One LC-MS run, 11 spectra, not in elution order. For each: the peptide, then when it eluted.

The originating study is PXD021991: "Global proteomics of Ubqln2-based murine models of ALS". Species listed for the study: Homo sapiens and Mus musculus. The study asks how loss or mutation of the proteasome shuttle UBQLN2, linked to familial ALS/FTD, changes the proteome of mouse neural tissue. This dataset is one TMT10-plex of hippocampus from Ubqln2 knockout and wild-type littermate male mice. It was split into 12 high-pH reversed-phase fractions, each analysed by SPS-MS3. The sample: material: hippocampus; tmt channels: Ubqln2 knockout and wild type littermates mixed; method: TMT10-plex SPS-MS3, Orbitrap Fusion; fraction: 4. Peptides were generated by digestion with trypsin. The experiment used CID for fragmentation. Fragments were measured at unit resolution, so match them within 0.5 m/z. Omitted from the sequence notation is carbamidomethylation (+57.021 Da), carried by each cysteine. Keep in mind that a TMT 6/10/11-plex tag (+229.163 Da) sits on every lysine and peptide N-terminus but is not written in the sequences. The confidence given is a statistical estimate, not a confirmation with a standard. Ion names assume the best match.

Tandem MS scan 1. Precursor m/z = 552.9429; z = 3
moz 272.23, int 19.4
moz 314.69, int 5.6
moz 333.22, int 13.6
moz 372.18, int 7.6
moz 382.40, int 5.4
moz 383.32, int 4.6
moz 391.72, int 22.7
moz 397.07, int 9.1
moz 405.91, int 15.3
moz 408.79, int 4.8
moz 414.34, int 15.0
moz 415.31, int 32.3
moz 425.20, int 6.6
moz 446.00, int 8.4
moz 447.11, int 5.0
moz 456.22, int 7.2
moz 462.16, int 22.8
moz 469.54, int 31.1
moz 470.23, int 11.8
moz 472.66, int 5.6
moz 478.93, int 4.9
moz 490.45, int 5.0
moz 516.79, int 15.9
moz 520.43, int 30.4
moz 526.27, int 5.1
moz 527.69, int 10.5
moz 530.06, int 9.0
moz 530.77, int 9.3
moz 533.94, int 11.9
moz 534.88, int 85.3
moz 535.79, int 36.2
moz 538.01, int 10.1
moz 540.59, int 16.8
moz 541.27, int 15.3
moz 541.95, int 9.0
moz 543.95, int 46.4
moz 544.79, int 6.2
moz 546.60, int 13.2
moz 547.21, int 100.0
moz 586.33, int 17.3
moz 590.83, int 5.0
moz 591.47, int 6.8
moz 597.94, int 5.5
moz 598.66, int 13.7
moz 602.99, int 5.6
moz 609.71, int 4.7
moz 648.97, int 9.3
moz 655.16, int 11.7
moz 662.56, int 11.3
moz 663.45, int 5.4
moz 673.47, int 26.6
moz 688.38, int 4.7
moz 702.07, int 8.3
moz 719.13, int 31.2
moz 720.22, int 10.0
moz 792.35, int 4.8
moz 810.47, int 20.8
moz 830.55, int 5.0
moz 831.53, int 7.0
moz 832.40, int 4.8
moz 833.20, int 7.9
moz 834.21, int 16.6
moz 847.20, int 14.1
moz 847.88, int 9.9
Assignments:
y3 +ASR 333.22
y4 +E 462.16
y6 +QE 719.13
y7 +Q 847.20
b3 +EVQ 586.33
b4 +S 673.47
b5 +H 810.47
b5 2+ 405.91
b6 2+ +Q 469.54
b7 2+ +Q 533.94
b8 2+ +E 598.66
b5-H2O 792.35
parent-H2O 3+ 547.21
y6 13C 720.22
Leading candidate: EVQSHQQEEASR (0.98)
Eluted at 4.8 min

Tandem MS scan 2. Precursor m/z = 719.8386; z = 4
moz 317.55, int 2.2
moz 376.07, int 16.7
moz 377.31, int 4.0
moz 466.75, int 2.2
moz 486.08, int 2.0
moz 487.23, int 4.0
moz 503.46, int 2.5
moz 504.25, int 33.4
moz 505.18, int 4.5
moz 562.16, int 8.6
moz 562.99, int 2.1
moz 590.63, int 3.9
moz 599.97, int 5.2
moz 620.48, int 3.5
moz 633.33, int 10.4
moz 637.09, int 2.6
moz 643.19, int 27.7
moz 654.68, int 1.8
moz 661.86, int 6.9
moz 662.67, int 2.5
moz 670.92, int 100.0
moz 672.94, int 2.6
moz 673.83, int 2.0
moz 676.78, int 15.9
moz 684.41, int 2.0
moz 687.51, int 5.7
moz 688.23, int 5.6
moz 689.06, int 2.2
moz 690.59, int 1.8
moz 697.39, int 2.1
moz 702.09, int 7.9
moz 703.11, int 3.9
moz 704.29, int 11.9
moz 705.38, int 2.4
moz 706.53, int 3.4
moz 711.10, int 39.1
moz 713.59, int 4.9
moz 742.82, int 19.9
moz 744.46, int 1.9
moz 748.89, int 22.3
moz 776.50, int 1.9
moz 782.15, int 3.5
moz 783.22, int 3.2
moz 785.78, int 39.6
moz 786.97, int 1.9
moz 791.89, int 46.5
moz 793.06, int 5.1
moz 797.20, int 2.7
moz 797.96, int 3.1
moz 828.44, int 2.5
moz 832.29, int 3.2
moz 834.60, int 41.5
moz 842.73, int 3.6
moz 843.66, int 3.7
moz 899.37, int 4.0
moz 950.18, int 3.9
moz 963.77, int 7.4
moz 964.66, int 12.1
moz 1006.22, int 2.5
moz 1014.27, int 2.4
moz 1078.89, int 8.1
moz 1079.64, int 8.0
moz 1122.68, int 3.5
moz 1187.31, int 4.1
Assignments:
y1 +K 376.07
y2 +Q 504.25
y3 +E 633.33
y7 1079.64
b12 2+ 785.78
b13 3+ +D 562.16
b14 2+ +L 899.37
b15 3+ +E 643.19
b18 2+ +TES 1122.68
b18 3+ 748.89
b19 3+ +E 791.89
b20 3+ +Q 834.60
y2-NH3 487.23
b18-H2O 3+ 742.82
y2 13C 505.18
Leading candidate: TVSGEESHCESHDLETESEQK (0.99)
Eluted at 35.4 min

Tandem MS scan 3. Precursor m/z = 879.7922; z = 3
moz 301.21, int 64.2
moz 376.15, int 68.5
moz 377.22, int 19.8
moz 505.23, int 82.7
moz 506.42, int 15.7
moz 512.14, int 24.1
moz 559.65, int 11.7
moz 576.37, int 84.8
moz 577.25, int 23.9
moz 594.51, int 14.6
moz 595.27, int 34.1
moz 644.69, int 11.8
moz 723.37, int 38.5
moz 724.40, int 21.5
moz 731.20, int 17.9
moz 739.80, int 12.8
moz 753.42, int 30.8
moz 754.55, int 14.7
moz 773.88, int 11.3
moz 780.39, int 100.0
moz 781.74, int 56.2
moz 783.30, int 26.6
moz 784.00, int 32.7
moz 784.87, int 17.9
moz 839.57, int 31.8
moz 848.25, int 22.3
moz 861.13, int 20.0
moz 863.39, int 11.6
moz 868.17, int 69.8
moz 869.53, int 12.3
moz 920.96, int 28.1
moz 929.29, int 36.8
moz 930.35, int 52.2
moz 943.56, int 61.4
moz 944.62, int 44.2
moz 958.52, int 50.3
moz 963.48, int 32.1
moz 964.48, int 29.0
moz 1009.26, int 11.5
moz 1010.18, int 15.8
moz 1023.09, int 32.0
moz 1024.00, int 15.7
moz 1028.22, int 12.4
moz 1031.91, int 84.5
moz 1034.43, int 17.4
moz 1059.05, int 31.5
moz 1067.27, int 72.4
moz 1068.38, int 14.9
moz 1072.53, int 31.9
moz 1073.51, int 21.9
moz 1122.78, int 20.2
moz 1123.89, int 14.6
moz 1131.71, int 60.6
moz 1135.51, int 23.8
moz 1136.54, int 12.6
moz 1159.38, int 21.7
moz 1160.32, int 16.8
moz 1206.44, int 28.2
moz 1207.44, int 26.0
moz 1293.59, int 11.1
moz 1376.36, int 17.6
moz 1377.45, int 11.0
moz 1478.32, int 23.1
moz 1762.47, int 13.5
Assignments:
y1 +K 376.15
y2 +E 505.23
y3 +A 576.37
y4 +F 723.37
y5 +G 780.39
y6 +Y 943.56
y7 +E 1072.53
b1 +A 301.21
b3 +PN 512.14
b6 +GPS 753.42
b8 +PI 963.48
b9 +A 1034.43
b10 +T 1135.51
b12 +AS 1293.59
b14 2+ +GQ 739.80
b15 2+ +S 783.30
b16 2+ +E 848.25
b17 2+ +Y 929.29
b19 2+ +GF 1031.91
b20 2+ +A 1067.27
b21 2+ +E 1131.71
b21-H2O 2+ 1122.78
y1 13C 377.22
y2 13C 506.42
y3 13C 577.25
y4 13C 724.40
b6 13C 754.55
y6 13C 944.62
y7 13C 1073.51
b10 13C 1136.54
Leading candidate: APNGPSPIATASGQSEYGFAEK (0.99)
Eluted at 110.0 min

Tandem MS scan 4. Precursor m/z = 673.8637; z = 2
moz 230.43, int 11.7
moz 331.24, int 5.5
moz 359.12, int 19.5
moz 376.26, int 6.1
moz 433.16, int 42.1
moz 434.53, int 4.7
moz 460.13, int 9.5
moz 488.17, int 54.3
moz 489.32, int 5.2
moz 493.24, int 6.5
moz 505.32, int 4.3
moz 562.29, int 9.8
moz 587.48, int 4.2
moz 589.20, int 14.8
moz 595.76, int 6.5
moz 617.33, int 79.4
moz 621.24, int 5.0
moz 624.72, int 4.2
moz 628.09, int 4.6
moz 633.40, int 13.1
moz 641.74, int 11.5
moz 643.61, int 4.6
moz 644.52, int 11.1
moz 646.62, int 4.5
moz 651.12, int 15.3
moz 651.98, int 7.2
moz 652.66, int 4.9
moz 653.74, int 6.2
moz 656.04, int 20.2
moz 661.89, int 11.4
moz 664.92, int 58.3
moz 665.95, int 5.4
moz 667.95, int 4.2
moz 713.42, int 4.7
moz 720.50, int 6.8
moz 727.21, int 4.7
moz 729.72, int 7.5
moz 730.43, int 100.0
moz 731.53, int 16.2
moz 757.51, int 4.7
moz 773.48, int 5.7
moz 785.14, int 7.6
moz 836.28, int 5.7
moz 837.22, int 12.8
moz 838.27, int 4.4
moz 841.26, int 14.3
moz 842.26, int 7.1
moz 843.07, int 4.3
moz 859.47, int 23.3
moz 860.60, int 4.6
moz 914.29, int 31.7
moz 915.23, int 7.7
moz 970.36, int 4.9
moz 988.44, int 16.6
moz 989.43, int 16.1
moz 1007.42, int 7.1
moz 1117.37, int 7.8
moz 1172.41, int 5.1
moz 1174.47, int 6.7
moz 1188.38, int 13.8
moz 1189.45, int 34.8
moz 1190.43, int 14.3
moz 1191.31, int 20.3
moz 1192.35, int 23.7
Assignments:
y1 +K 376.26
y2 +G 433.16
y3 +E 562.29
y4 +A 633.40
y5 +P 730.43
y6 +E 859.47
y7 +E 988.44
b1 +E 359.12
b2 +E 488.17
b3 +E 617.33
b5 +PA 785.14
b6 +E 914.29
y5-NH3 713.42
y6-H2O 841.26
y7-H2O 970.36
a1 331.24
a2 460.13
a3 589.20
parent-H2O 2+ 664.92
b2 13C 489.32
y5 13C 731.53
y6-H2O 13C 842.26
y6 13C 860.60
b6 13C 915.23
Leading candidate: EEEPAEGK (0.99)
Eluted at 16.2 min

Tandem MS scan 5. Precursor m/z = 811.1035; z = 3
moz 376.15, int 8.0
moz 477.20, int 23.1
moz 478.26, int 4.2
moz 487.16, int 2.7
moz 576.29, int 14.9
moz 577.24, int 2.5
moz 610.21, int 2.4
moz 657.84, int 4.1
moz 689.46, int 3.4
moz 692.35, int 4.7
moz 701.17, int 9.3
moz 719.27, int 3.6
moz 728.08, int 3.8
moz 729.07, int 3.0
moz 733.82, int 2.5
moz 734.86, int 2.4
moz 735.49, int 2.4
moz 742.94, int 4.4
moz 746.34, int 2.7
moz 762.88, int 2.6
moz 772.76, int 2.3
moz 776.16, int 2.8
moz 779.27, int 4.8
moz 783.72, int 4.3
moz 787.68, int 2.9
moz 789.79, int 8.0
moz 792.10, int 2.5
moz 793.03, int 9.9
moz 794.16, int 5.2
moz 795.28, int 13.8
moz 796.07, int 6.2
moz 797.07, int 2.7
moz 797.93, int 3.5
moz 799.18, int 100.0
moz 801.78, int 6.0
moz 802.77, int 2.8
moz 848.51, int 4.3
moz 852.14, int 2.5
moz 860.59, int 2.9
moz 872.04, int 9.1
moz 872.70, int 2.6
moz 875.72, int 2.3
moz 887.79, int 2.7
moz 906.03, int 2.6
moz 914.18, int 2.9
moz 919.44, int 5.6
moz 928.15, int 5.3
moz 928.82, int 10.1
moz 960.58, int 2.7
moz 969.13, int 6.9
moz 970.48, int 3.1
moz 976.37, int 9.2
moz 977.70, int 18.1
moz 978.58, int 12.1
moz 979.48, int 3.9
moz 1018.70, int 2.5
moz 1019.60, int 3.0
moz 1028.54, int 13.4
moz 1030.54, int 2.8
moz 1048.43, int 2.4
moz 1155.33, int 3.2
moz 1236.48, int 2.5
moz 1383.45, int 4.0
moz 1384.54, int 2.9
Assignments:
y1 +K 376.15
y2 +T 477.20
y3 +V 576.29
y4 +L 689.46
y5 +G 746.34
y8 +TSN 1048.43
b3 +DAA 487.16
b5 +TI 701.17
b7 +M[+15.9949]Q 976.37
b9 +PY 1236.48
b10 2+ +F 692.35
b11 2+ +T 742.94
b14 2+ +SNG 872.04
b15 2+ +L 928.82
b16 2+ +V 977.70
b17 2+ +T 1028.54
y8-H2O 1030.54
y2 13C 478.26
y3 13C 577.24
Leading candidate: DAATIM[+15.9949]QPYFTSNGLVTK (0.99)
Eluted at 131.5 min

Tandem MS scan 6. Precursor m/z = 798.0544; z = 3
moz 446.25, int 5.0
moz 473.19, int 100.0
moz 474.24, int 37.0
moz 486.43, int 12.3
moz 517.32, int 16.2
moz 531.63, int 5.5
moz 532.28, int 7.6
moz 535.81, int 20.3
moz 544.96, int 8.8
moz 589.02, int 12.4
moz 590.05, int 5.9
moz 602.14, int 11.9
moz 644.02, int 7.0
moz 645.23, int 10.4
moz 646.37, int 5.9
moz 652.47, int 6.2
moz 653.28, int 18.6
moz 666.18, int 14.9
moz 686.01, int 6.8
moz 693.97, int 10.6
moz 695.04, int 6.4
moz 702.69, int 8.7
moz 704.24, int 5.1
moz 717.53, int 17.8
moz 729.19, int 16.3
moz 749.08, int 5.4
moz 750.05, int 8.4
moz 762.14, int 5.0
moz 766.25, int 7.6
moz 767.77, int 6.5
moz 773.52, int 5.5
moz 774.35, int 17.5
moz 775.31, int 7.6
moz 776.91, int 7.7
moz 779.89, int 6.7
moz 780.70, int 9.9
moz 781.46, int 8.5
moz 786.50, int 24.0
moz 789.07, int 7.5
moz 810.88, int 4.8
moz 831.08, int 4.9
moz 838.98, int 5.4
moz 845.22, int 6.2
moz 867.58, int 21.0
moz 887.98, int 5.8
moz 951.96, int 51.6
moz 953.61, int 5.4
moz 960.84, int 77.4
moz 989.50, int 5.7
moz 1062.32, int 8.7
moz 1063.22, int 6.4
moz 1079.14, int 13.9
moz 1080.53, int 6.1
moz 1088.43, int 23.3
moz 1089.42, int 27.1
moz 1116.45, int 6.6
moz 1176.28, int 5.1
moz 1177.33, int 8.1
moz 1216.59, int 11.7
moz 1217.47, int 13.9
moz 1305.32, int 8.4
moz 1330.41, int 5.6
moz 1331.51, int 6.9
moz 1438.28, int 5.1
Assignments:
y2 +PK 473.19
y3 +E 602.14
y4 +D 717.53
y5 +Q 845.22
y7 +GC 1062.32
y8 2+ +N 589.02
y9 2+ +Q 653.28
y10 2+ +V 702.69
b2 +SE 446.25
b3 +A 517.32
b5 +GA 645.23
b9 989.50
b10 +V 1088.43
b10 2+ 544.96
b11 +Q 1216.59
b12 +N 1330.41
b12 2+ 666.18
b17 2+ 960.84
b9-H2O 2+ 486.43
b10-H2O 2+ 535.81
b6 or b14 2+ 774.35
y2 13C 474.24
y7 13C 1063.22
Leading candidate: SEAGAEGGTVQNGCQDEPK (0.99)
Eluted at 29.6 min

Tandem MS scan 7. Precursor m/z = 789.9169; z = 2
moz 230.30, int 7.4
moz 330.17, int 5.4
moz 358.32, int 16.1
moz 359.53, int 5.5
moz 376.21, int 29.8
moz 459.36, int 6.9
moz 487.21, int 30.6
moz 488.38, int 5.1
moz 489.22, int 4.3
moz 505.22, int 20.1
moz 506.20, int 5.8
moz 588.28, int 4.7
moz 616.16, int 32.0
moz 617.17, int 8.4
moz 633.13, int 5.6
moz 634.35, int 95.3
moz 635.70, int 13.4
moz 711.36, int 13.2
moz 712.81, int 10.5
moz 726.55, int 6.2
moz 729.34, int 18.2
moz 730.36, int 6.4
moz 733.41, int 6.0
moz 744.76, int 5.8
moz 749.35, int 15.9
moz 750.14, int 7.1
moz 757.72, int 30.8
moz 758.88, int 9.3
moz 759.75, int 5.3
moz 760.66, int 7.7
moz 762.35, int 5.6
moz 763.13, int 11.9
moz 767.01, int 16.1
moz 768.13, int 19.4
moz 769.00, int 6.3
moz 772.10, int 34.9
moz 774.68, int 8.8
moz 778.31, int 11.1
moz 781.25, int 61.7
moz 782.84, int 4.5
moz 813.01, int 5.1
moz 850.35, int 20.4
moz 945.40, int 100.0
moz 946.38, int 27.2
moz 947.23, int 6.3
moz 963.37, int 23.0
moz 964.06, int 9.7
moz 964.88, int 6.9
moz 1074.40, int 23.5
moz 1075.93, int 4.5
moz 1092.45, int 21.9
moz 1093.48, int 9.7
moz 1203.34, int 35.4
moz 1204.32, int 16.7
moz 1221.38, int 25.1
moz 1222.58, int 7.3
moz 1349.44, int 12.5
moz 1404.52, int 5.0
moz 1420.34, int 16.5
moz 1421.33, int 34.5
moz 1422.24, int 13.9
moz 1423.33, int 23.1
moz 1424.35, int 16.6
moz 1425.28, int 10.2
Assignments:
y1 +K 376.21
y2 +E 505.22
y3 +E 634.35
y4 +D 749.35
y5 +T 850.35
y6 +L 963.37
y7 +E 1092.45
y8 +E 1221.38
b2 +QE 487.21
b3 +E 616.16
b4 +L 729.34
b6 +TD 945.40
b7 +E 1074.40
b8 +E 1203.34
b4-H2O 711.36
a1 330.17
a3 588.28
b1 or y1-H2O 358.32
parent-H2O 2+ 781.25
b2 13C 488.38
y2 13C 506.20
b3 13C 617.17
b4 13C 730.36
y7 13C 1093.48
b8 13C 1204.32
Leading candidate: QEELTDEEK (0.99)
Eluted at 38.5 min

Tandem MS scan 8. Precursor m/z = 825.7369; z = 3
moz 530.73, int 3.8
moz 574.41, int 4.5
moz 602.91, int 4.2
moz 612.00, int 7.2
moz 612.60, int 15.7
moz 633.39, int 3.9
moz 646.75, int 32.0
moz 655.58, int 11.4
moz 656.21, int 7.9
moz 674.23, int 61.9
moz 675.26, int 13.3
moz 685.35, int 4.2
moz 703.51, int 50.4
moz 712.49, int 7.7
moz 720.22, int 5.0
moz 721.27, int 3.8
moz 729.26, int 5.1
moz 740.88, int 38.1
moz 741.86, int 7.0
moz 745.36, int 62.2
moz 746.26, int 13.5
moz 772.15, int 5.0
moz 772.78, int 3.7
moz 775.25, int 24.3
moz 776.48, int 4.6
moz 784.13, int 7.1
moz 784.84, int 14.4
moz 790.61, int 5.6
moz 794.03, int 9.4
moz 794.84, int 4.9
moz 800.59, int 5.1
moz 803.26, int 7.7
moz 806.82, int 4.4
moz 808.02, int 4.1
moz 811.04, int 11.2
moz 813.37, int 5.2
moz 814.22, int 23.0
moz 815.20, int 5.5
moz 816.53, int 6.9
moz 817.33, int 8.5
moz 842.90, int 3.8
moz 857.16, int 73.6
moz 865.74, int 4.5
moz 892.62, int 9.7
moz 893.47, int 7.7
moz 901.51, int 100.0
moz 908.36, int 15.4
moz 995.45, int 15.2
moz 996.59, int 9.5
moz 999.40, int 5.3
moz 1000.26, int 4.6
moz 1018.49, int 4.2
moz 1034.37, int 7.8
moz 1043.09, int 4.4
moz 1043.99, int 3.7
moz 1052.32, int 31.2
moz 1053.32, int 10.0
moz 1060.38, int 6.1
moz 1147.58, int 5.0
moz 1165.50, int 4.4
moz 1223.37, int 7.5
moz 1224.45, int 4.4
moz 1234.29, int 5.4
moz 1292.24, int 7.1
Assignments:
y6 674.23
y7 +A 745.36
y8 +Y 908.36
y9 +S 995.45
y10 +G 1052.32
y11 +L 1165.50
b4 720.22
b5 +P 817.33
b7 +DQ 1060.38
b11 2+ 740.88
b12 2+ +S 784.84
b14 2+ +YA 901.51
b16 2+ +PV 999.40
y6-H2O 656.21
b10-H2O 2+ 703.51
b12-H2O 2+ 775.25
b13-H2O 2+ 857.16
b14-H2O 2+ 892.62
y6 13C 675.26
y7 13C 746.26
y9 13C 996.59
y10 13C 1053.32
Leading candidate: TLM[+15.9949]EPDQYSLGSYAPVSESR (0.99)
Eluted at 112.2 min

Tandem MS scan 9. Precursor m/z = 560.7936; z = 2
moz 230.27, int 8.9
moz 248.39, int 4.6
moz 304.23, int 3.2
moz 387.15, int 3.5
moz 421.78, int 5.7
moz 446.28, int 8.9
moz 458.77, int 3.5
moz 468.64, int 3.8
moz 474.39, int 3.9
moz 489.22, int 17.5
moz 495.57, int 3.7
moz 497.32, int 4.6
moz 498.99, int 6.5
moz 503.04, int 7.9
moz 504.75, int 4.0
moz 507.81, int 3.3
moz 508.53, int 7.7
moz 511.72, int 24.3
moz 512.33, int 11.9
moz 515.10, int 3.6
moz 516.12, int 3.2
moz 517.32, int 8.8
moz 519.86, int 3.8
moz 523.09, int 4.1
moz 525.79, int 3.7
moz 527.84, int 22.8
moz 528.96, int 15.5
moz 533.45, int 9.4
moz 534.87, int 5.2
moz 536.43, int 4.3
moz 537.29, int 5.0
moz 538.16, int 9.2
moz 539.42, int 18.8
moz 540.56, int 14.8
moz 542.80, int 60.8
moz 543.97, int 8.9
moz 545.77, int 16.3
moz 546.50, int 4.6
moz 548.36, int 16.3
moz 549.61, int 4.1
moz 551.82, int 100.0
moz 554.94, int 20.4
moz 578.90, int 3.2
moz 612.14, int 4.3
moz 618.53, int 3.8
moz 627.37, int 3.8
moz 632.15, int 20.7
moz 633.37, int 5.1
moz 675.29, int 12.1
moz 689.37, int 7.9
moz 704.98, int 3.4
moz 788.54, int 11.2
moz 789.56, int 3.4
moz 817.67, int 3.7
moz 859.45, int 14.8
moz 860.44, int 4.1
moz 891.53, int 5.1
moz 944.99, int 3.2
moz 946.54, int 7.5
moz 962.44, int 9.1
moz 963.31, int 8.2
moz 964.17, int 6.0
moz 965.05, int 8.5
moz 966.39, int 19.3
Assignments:
y5 489.22
y7 +GE 675.29
b2 +SE 446.28
b4 +GE 632.15
b5 +G 689.37
b7 +VA 859.45
b8 +S 946.54
parent-H2O 2+ 551.82
b7 13C 860.44
Leading candidate: SEGEGVASR (0.99)
Eluted at 7.0 min

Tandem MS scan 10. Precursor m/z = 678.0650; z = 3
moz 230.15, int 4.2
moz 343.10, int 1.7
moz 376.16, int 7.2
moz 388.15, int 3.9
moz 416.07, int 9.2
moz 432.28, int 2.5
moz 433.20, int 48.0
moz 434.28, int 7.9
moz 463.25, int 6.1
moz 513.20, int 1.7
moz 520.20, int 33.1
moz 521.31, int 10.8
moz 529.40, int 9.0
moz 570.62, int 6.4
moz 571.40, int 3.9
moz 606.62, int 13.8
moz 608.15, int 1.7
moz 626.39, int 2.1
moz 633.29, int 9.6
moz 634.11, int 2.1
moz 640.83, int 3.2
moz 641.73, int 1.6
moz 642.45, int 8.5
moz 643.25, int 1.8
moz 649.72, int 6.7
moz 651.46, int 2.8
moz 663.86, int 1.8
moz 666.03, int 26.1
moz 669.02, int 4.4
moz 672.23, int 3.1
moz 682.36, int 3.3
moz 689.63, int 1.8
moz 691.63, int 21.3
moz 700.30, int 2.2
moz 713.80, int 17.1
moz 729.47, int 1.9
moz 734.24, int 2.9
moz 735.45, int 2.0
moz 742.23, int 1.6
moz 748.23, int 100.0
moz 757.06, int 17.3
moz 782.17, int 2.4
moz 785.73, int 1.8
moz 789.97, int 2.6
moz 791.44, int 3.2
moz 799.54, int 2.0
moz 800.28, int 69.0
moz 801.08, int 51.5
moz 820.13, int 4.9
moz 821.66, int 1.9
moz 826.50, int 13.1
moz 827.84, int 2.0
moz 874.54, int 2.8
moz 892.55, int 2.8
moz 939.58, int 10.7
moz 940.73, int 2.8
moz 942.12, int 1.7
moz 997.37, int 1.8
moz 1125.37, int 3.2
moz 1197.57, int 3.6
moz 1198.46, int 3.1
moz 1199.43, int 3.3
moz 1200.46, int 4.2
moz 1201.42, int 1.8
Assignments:
y1 +K 376.16
y2 +G 433.20
y3 +S 520.20
y4 +I 633.29
y5 +T 734.24
y7 +AS 892.55
b11 2+ 606.62
b12 2+ +S 649.72
b13 2+ +T 700.30
b14 2+ +I 757.06
y2-NH3 416.07
b5-NH3 682.36
b12-H2O 2+ 640.83
b15-H2O 2+ 791.44
b6 or b15 2+ 800.28
y2 13C 434.28
y4 13C 634.11
Leading candidate: GVNQATAAVVASTISGK (0.99)
Eluted at 126.1 min

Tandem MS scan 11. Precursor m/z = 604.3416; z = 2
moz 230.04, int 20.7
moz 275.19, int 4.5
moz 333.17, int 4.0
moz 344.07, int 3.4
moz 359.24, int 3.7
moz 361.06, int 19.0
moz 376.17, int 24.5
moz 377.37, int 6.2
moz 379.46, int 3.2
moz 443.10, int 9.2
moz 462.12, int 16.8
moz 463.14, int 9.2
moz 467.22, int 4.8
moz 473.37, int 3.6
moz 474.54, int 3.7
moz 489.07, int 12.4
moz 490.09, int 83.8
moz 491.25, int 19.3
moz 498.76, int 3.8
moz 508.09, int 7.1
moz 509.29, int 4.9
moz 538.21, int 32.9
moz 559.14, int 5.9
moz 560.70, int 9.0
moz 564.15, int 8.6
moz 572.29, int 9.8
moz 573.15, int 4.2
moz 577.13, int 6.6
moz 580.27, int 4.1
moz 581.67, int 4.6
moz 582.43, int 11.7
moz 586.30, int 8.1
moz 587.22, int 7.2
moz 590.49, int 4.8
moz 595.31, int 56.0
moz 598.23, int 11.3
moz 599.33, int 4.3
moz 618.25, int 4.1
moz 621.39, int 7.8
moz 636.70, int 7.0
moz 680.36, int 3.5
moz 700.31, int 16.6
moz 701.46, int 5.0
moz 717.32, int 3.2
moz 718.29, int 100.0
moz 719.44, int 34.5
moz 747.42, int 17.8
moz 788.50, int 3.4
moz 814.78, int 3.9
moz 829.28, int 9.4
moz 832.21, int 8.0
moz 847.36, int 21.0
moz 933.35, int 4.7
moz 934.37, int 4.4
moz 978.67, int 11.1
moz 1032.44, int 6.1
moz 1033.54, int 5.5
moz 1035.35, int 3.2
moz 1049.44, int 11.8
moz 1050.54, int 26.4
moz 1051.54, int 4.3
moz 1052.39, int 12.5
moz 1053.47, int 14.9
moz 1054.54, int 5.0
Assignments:
y1 +K 376.17
y2 +S 463.14
y3 +T 564.15
y4 +G 621.39
y5 +P 718.29
y6 +E 847.36
b1 +M 361.06
b2 +E 490.09
b3 +P 587.22
b6 +GTS 832.21
y5-H2O 700.31
y6-H2O 829.28
a1 333.17
a2 462.12
a3 559.14
parent-H2O 2+ 595.31
y1 13C 377.37
b2 13C 491.25
y5-H2O 13C 701.46
y5 13C 719.44
Leading candidate: MEPGTSK (0.99)
Eluted at 26.5 min